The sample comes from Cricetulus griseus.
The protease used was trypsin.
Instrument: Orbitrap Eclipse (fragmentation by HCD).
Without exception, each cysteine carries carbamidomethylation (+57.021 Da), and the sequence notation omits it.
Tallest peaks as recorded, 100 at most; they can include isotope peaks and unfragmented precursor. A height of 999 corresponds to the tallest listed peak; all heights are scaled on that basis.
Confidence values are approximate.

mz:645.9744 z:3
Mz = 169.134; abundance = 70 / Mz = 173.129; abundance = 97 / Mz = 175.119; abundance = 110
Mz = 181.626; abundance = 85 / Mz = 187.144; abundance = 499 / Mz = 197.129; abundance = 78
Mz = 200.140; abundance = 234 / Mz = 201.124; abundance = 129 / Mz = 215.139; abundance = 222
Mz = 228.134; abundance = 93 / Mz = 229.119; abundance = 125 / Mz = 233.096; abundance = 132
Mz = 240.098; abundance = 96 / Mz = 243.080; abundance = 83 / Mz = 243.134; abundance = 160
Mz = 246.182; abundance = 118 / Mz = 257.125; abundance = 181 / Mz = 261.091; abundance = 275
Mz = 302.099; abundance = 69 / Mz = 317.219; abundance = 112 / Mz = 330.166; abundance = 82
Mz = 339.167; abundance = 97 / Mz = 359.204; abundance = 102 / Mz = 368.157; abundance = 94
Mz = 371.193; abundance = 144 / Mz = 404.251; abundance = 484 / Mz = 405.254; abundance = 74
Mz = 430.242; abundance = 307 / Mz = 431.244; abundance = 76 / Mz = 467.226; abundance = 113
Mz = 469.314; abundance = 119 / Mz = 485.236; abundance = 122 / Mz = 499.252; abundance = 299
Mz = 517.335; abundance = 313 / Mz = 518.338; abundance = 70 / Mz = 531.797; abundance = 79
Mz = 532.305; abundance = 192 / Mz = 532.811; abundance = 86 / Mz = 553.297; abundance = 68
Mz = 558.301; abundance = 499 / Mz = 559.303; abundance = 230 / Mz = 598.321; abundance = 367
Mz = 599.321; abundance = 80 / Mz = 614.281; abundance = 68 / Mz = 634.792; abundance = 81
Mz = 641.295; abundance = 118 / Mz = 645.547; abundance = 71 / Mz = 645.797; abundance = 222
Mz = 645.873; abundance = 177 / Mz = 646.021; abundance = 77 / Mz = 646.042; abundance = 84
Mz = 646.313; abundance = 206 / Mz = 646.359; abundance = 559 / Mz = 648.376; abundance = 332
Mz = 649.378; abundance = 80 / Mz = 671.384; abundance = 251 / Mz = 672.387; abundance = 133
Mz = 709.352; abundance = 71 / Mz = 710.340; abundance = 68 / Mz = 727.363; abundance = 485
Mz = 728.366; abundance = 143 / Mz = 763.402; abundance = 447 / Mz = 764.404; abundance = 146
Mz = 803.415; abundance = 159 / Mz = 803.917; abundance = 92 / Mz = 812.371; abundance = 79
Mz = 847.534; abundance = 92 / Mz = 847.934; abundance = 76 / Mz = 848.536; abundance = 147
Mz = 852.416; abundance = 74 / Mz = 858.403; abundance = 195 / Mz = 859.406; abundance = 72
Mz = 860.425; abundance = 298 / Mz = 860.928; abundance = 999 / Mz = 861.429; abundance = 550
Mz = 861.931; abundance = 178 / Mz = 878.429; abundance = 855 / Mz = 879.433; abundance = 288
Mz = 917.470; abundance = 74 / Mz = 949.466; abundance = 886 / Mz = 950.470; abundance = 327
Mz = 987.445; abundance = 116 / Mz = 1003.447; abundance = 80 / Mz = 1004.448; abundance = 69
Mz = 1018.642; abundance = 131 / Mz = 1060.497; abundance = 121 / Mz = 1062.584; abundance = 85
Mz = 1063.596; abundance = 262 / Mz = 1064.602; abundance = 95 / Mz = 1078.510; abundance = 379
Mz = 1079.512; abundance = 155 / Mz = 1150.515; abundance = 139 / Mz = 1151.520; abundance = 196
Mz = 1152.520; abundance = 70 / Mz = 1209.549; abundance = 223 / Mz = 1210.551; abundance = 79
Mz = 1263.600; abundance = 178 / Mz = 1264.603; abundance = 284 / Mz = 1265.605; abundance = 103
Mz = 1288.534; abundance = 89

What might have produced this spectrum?
IEQQVEMEADDMISAVK (very high)

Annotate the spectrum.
[(173.129, "int(IS-CO)"), (200.140, "int(QV-CO)"), (201.124, "int(IS)"), (215.139, "a2"), (228.134, "int(QV)"), (229.119, "int(VE)"), (233.096, "int(EM-CO)"), (243.080, "int(EM-H2O)"), (243.134, "b2"), (246.182, "y2"), (257.125, "int(QQ)"), (261.091, "int(EM)"), (302.099, "int(ADD)"), (317.219, "y3"), (371.193, "b3"), (404.251, "y4"), (405.254, "y4 isotope"), (485.236, "int(EQQV)"), (499.252, "b4"), (517.335, "y5"), (518.338, "y5 isotope"), (598.321, "b5"), (599.321, "b5 isotope"), (648.376, "y6"), (649.378, "y6 isotope"), (709.352, "b6-H2O"), (710.340, "b6-NH3"), (727.363, "b6"), (728.366, "b6 isotope"), (763.402, "y7"), (764.404, "y7 isotope"), (858.403, "b7"), (859.406, "b7 isotope"), (860.425, "y8-H2O"), (878.429, "y8"), (879.433, "y8 isotope"), (949.466, "y9"), (950.470, "y9 isotope"), (987.445, "b8"), (1060.497, "y10-H2O"), (1078.510, "y10"), (1079.512, "y10 isotope"), (1209.549, "y11"), (1210.551, "y11 isotope"), (1288.534, "b11")]

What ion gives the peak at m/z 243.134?
The signal at m/z 243.134 corresponds to b2, namely the first 2 residues (IE), charge 1+.

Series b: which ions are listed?
b2, b3, b4, b5, b6, b7, b8 and b11.

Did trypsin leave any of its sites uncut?
None present.

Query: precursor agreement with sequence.
theoretical_mz=645.9728; error=+2.5 ppm.